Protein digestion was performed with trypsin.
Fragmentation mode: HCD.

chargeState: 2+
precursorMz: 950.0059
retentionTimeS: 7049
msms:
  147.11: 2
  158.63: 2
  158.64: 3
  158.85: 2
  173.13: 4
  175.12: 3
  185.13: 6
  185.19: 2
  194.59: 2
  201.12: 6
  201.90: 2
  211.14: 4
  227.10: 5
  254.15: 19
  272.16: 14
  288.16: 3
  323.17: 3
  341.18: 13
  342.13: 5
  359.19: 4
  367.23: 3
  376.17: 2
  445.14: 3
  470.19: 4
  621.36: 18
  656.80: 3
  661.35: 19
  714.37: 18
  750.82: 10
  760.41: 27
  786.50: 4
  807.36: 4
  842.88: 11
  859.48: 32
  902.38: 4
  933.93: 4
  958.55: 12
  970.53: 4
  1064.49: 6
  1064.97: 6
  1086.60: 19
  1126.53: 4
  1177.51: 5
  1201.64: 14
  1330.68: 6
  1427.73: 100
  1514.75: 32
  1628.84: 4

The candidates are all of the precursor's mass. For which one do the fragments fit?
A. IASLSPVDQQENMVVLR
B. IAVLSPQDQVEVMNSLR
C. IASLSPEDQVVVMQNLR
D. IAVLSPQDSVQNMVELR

Choose C, IASLSPEDQVVVMQNLR. Matched b and y ions stand at 7 for A, 2 for B, 13 for C and 2 for D.

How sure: high, 99%
Peak assignments: {"173.13": "int. SL-CO", "175.12": "y1+", "185.13": "b2+", "201.12": "int. SL", "227.10": "int. PE", "254.15": "b3-H2O+", "272.16": "b3+", "288.16": "int. SLS", "342.13": "int. PED", "359.19": "int. ASLS", "367.23": "b4-H2O+", "470.19": "int. PEDQ", "661.35": "y5+", "714.37": "y12++", "760.41": "y6+", "859.48": "y7+", "958.55": "y8+", "1086.60": "y9+", "1201.64": "y10+", "1330.68": "y11+", "1427.73": "y12+", "1514.75": "y13+"}